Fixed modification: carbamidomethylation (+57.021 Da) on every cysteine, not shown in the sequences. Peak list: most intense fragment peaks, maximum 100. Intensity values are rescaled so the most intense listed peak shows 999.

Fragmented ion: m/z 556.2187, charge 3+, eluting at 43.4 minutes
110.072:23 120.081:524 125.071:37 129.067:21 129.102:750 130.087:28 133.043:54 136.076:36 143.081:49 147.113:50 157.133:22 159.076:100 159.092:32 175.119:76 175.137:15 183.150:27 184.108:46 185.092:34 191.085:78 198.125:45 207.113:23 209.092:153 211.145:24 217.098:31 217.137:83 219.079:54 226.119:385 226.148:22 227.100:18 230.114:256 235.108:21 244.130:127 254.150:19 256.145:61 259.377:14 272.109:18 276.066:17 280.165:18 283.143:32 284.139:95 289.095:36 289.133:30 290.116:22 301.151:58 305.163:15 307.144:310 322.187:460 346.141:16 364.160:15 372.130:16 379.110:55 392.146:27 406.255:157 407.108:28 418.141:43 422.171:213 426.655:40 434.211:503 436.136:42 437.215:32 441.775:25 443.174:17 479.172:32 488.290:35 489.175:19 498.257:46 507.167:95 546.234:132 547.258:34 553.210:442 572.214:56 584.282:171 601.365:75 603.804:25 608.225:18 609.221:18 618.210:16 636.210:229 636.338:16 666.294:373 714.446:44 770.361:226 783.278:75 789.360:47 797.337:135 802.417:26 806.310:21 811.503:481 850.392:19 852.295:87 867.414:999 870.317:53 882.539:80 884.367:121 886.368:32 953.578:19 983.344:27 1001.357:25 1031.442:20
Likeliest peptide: M[Oxidation]ACGAEFSMIMDCK, probability 99%
PTMs: oxidation on M1; Elemental formula: C66H107N17O23S5; Calculated mass: 1665.6329 Da; Precursor error: +0.8 ppm; Matched intensity: 41%; Protein: Protein RCC2 (RCC2, Q9P258); Residues: 259-272; Organism: Homo sapiens
Labelled peaks: 129.102 -> y(1)-H2O; 120.081 -> immonium F; 553.210 -> y(4); 666.294 -> y(5); 307.144 -> y(2); 636.210 -> b(6); 422.171 -> y(3); 797.337 -> y(6); 884.367 -> y(7); 507.167 -> b(5); 852.295 -> b(8)-H2O; 191.085 -> a(2); 783.278 -> b(7); 572.214 -> b(6)-CH4SO; 379.110 -> b(3); 133.043 -> immonium C(cam); 219.079 -> b(2); 870.317 -> b(8); 147.113 -> y(1); 418.141 -> int. CGAE; 436.136 -> b(4); 289.095 -> int. ACG; 479.172 -> a(5); 289.133 -> y(2)-H2O; 407.108 -> int. MDC; 130.087 -> y(1)-NH3; 983.344 -> b(9)-H2O; 1001.357 -> b(9); 290.116 -> y(2)-NH3; 806.310 -> b(8)-CH4SO; 1031.442 -> y(8); 443.174 -> b(5)-CH4SO; 618.210 -> b(6)-H2O; 372.130 -> b(4)-CH4SO

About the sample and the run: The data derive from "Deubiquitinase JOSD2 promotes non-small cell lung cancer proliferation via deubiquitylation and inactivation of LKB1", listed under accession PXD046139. Taxon: Homo sapiens. The sample: material: cell lysate affinity pull-down. Proteolysis: trypsin. MS2 spectra: HCD, acquired on Q Exactive Plus.